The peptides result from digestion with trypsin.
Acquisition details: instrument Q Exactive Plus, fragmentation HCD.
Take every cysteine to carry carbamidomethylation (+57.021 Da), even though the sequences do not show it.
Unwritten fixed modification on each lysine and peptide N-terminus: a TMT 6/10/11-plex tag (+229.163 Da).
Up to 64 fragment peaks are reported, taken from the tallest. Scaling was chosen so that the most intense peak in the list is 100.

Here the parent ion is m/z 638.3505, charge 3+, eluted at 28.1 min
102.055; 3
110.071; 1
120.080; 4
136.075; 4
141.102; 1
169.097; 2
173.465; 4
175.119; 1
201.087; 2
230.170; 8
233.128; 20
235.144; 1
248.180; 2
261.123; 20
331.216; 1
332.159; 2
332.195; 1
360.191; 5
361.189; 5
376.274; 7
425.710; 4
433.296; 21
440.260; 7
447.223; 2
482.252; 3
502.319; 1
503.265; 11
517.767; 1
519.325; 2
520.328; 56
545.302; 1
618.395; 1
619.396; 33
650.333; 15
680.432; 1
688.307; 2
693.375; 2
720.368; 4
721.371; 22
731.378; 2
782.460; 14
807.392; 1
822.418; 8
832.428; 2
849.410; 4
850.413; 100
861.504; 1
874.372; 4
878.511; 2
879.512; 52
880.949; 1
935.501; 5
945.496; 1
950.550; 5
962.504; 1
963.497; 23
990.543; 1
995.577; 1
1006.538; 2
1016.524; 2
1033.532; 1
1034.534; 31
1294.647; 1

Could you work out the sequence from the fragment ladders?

Precursor m/z = 638.3505, charge = 3+, neutral mass = 1912.030 Da.

y ions: C-terminus first, starting mass water plus a proton (19.018):
y1 376.274: +357.256 = K(+229.16)
y2 433.296: +57.022 = G
y3 520.328: +87.032 = S
y4 619.396: +99.068 = V
y5 782.460: +163.064 = Y
y6 879.512: +97.052 = P
y7 950.550: +71.038 = A
What remains between the final y ion and the whole peptide (MH+)? 962.49 = an open gap

From the N-terminus, the b series, with one proton (1.007) as its origin:
b1 331.216: +330.209 = T with the terminal +229.16
b3 503.265: +172.049 = perhaps D + G (order unknown)
b4 650.333: +147.068 = F
b5 721.371: +71.038 = A
b6 850.413: +129.042 = E
b7 963.497: +113.084 = L/I
b8 1034.534: +71.037 = A
b10 1294.647: +260.113 = perhaps L/I + M(+15.99), or P + Y (order unknown)

The steps fix T[gap 172.049]FAELAPYVSGK, where a mass stands for residues that they leave open. L is written for L/I.

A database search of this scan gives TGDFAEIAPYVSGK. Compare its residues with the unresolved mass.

The gap of 172.049 is GD, calculated 172.048.
Total: 1912.035 Da calculated, 1912.030 Da from the precursor.

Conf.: very strong
Peak assignments:
| m/z | ion |
|---|---|
| 850.413 | b6 |
| 520.328 | y3 |
| 879.512 | y6 |
| 619.396 | y4 |
| 1034.534 | b8 |
| 963.497 | b7 |
| 721.371 | b5 |
| 433.296 | y2 |
| 233.128 | internal-PY-CO |
| 261.123 | internal-PY |
| 650.333 | b4 |
| 782.460 | y5 |
| 503.265 | b3 |
| 822.418 | a6 |
| 230.170 | whole tag |
| 440.260 | y6²⁺ |
| 376.274 | y1 |
| 935.501 | a7 |
| 360.191 | internal-PYV |
| 950.550 | y7 |
| 136.075 | imm(Y) |
| 120.080 | imm(F) |
| 102.055 | imm(E) |
| 1006.538 | a8 |
| 201.087 | internal-AE |
| 169.097 | internal-AP |
| 332.159 | internal-APY |
| 693.375 | a5 |
| 447.223 | internal-PYVS |
| 1016.524 | b8-H2O |
| 861.504 | y6-H2O |
| 331.216 | b1 |
| 502.319 | y3-H2O |
| 1294.647 | b10 |
| 141.102 | internal-AP-CO |